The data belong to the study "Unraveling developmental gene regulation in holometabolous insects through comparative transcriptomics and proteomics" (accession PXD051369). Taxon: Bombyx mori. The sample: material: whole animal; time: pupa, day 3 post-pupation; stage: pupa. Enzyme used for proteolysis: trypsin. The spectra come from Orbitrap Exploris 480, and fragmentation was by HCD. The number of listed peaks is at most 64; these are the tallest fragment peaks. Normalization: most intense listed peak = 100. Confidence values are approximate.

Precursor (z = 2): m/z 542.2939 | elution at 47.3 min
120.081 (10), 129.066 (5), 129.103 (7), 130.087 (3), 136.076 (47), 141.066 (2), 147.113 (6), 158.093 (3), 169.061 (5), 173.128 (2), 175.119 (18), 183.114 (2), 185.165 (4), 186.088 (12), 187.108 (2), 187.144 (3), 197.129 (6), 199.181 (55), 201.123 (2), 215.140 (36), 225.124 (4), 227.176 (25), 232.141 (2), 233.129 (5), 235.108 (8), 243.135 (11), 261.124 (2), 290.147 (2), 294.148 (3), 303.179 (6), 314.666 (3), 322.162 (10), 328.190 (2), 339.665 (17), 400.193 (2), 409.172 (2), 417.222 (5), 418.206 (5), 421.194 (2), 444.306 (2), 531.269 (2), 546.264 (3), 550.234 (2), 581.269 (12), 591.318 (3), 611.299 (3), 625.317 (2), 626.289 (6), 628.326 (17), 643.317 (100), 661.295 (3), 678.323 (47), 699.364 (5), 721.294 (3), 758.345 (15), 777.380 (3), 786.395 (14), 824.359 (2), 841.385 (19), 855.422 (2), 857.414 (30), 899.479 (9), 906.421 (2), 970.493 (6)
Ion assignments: {"y1+ +R": 175.12, "y3+ +QN": 417.22, "y4+ +E": 546.26, "y5+ +P": 643.32, "y5++": 322.16, "y6+ +D": 758.35, "y7+ +V": 857.41, "y8+ +I": 970.49, "b2+ +II": 227.18, "y1-NH3+": 158.09, "y3-NH3+": 400.19, "y5-NH3+": 626.29, "a2+": 199.18, "int(IVD)": 328.19}
Best hit: IIVDPEQNR
Confidence: very high, 98%
Close rivals: none
Calculated mass: 1082.5720 Da; Share of listed intensity explained: 43%; Cleavages seen: 7 of 8; Source protein: Integrin alpha3 (101746113, A0A076JQH6); Position in protein: 523-531; Observed mass: 1082.573 Da
Likely also present: GQLSAPPQMR (2+, m/z 542.78): b2+ 186.09, y4+ 531.27, y5+ 628.33, y6+ 699.36, y7+ 786.40, y8+ 899.48